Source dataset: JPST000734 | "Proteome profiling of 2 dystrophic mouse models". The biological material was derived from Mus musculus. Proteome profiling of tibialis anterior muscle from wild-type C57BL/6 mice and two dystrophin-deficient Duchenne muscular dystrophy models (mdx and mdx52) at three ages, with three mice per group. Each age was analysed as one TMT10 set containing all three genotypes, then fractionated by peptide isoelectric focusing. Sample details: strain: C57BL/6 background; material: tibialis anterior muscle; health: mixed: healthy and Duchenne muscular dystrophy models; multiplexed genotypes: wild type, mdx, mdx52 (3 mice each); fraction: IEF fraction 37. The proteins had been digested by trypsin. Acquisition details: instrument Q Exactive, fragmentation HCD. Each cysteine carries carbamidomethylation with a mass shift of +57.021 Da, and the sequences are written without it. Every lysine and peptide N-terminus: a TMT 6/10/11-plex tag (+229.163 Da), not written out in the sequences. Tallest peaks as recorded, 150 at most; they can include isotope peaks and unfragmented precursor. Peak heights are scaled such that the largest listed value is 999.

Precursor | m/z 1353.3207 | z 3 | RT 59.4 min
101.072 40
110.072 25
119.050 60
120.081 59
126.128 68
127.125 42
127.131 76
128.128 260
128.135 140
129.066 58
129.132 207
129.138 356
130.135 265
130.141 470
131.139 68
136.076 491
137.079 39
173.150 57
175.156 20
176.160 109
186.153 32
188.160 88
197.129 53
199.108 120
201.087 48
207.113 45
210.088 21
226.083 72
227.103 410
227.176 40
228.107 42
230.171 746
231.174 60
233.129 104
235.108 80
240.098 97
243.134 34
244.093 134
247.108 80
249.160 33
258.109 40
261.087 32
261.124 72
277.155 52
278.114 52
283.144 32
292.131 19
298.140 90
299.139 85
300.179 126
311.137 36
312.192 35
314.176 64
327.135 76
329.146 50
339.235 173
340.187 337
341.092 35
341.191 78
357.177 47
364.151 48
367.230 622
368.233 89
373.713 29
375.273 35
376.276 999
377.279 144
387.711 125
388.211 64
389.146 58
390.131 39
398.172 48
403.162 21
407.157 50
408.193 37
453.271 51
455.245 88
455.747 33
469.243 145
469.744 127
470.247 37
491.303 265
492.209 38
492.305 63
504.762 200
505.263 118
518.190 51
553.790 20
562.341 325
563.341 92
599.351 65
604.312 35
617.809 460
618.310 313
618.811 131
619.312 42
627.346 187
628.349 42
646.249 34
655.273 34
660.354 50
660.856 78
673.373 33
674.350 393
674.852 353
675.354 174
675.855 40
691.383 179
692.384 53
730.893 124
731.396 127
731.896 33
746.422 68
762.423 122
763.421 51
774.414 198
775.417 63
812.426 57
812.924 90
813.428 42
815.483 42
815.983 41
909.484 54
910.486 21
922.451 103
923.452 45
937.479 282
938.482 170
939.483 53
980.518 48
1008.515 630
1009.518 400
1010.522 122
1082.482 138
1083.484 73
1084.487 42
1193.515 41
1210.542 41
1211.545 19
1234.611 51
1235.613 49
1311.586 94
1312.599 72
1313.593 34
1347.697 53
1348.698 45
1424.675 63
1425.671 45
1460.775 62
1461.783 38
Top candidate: HPYFYAPELLYYAEQYNEILTQCCAEADK
Estimated confidence: 99%
Modified residues: only the fixed ones; Theoretical neutral mass: 4056.9320 Da; Precursor error: +2.0 ppm; Matched intensity: 92%; Source protein: Albumin (Alb, P07724); Protein's organism: Mus musculus; Neutral mass: 4056.940 Da; Stretches of unproven order: P2-Y3, P7-E8, Y12-I19
Marked peaks:
y1 376.276
y2 491.303
y3 562.341
y4 691.383
y5 762.423
y6 922.451
y7 1082.482
y8 1210.542
y9 1311.586
y10 1424.675
b1 367.230
b3 627.346
b3 2+ 314.176
b4 774.414
b4 2+ 387.711
b5 937.479
b5 2+ 469.243
b6 1008.515
b6 2+ 504.762
b8 1234.611
b8 2+ 617.809
b9 1347.697
b9 2+ 674.350
b10 1460.775
b10 2+ 730.893
b11 2+ 812.426
y4-H2O 673.373
y8-NH3 1193.515
a1 339.235
a3 599.351
a4 746.422
a5 909.484
a6 980.518
PE-CO internal 199.108
AE internal 201.087
YA-CO internal 207.113
NE-H2O internal 226.083
PE internal 227.103
LL internal 227.176
PY-CO internal 233.129
YA internal 235.108
EQ-H2O internal 240.098
EL internal 243.134
NE internal 244.093
LY-CO internal 249.160
EQ internal 258.109
PY internal 261.124
LY internal 277.155
YN internal 278.114
YF-CO internal 283.144
QY internal 292.131
APE internal 298.140
YY-CO internal 299.139
YF internal 311.137
YY internal 327.135
AEQ internal 329.146
PEL internal 340.187
NEI internal 357.177
YAE internal 364.151
YNE-H2O internal 389.146
YYA internal 398.172
YNE internal 407.157
PYF internal 408.193
PELL internal 453.271
YAEQ internal 492.209
immonium Q 101.072
immonium H 110.072
immonium F 120.081
immonium Y 136.076
tag ion 230.171
reporter 126.128
reporter 127.125
reporter 127.131
reporter 128.128
reporter 128.135
reporter 129.132
reporter 129.138
reporter 130.135
reporter 130.141
reporter 131.139
immonium Y 13C 137.079
PE internal 13C 228.107
tag ion 13C 231.174
PEL internal 13C 341.191
b1 13C 368.233
y1 13C 377.279
b4 2+ 13C 388.211
b5 2+ 13C 469.744
b5 2+ 13C2 470.247
y2 13C 492.305
b6 2+ 13C 505.263
y3 13C 563.341
b8 2+ 13C 618.310
b8 2+ 13C2 618.811
b8 2+ 13C3 619.312
b3 13C 628.349
b9 2+ 13C 674.852
b9 2+ 13C2 675.354
b9 2+ 13C3 675.855
y4 13C 692.384
b10 2+ 13C 731.396
b10 2+ 13C2 731.896
y5 13C 763.421
b4 13C 775.417
b11 2+ 13C 812.924
b11 2+ 13C2 813.428
a5 13C 910.486
y6 13C 923.452
b5 13C 938.482
b5 13C2 939.483
b6 13C 1009.518
b6 13C2 1010.522
y7 13C 1083.484
y7 13C2 1084.487
y8 13C 1211.545
b8 13C 1235.613
y9 13C 1312.599
y9 13C2 1313.593
b9 13C 1348.698
y10 13C 1425.671
b10 13C 1461.783